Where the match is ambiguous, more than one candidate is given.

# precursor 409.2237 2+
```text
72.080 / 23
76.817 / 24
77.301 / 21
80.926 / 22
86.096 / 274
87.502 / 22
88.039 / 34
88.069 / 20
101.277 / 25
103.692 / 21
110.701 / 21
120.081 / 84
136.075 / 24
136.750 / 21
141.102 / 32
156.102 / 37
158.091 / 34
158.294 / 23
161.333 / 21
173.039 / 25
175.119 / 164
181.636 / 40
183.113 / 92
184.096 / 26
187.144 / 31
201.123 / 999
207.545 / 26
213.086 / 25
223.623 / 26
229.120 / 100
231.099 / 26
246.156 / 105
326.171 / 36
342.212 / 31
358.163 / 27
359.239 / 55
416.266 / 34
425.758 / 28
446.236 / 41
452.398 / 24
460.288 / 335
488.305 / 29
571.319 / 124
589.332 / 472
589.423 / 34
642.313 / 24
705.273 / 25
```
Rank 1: DLETIAR
ID confidence: tentative, 55%
Next best: EVETLAR, doubtful, 20%
Neutral mass: 816.433 Da
Peak annotations under the best match: 175.119: y1, 246.156: y2, 359.239: y3, 460.288: y4, 589.332: y5, 229.120: b2, 358.163: b3, 158.091: y1-NH3, 342.212: y3-NH3, 571.319: y5-H2O, 88.039: a1, 201.123: a2, 213.086: int ET-H2O, 231.099: int ET, 86.096: imm L/I

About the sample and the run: The sample material stems from Arabidopsis thaliana. Conditions of this sample: genotype: DCS2 overexpression (YFP tag); treatment: immunoprecipitation bait DCS2 (YFP tag). The proteins underwent trypsin digestion. Recorded with HCD fragmentation (instrument: Orbitrap Fusion).